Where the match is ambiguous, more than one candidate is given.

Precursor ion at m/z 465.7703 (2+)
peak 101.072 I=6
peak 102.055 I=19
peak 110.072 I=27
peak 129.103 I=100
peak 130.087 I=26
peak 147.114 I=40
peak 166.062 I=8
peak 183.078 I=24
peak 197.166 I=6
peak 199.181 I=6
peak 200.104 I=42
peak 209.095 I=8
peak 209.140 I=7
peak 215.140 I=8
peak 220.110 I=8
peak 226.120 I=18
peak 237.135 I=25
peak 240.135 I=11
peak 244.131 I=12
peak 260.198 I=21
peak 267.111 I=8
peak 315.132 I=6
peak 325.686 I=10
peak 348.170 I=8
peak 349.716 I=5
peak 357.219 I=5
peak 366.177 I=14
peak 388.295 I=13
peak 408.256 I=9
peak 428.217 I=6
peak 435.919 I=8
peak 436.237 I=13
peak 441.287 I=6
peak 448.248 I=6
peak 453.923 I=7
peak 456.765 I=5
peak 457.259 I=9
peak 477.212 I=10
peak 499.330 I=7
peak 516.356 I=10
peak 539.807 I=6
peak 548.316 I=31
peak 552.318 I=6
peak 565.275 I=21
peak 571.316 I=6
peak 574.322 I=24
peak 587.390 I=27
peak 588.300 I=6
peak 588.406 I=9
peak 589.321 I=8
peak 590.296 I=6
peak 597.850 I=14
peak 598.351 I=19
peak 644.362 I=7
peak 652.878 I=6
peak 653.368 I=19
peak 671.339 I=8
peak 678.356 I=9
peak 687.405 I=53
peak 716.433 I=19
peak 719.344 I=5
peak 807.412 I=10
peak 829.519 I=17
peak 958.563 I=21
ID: DKIDQAIK - 0.99
Modifications: none
Molecular formula: C40H71N11O14
Mass error: +8.4 ppm
Bond coverage: 5 of 7
Protein match: Probable transcriptional regulatory protein C3Y92_06750 (C3Y92_06750, A0A4P6HLX6)
Precursor neutral mass: 929.526 Da
Fragment matches: 101.072 = Q immonium; 129.103 = y1-H2O; 130.087 = y1-NH3; 147.114 = y1; 226.120 = b2-H2O; 244.131 = b2; 260.198 = y2; 315.132 = internal DQA; 357.219 = b3; 408.256 = y7++; 428.217 = internal IDQA; 441.287 = y4-H2O; 456.765 = parent-H2O++; 457.259 = parent-NH3++; 574.322 = y5; 671.339 = b6; 687.405 = y6
Apparently also in the isolation window: AQVHEIEAQKLK, charge 3, m/z 465.27; its peaks: 200.104 = b2; 388.295 = y3; 516.356 = y4; 565.275 = b5; 587.390 = y5; 678.356 = b6; 716.433 = y6; 829.519 = y7; 958.563 = y8

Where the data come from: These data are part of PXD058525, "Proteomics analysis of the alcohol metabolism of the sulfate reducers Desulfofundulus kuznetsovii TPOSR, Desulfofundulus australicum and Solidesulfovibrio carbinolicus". Mid-exponential cells pelleted, sonicated, reduced (DTT), urea-denatured, acrylamide-alkylated, protein aggregation capture on magnetic beads, on-bead trypsin digestion, C8 cleanup; label-free nLC-MS/MS on Orbitrap Exploris 480. Proteolysis: trypsin. Instrument and fragmentation method: Orbitrap Exploris 480, HCD.